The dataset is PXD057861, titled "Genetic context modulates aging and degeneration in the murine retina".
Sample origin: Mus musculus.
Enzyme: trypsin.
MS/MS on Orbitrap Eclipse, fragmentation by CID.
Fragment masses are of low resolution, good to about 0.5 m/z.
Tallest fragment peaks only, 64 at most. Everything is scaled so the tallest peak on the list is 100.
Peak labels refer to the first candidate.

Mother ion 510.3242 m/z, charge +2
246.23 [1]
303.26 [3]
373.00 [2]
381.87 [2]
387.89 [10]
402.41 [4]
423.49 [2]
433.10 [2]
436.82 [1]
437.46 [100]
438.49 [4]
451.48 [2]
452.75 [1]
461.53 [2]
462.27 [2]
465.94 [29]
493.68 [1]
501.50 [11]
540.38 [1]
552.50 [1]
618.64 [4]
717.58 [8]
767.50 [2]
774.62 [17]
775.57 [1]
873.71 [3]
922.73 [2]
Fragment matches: 246.23 is y3 +VGA, 303.26 is y4 +G, 402.41 is y5 +V, 618.64 is b3 +[TMTpro]-ITV, 717.58 is b4 +V, 774.62 is b5 +G, 873.71 is b6 +V, 775.57 is b5 13C
ID: [TMTpro]-ITVVGVGA, 0.99
PTMs: a TMTpro tag on the N-terminus | Molecular formula: C40[13C]7H83N9[15N]2O13 | Share of listed intensity explained: 19% | Bond coverage: 4 of 7 | Protein's organism: Mus musculus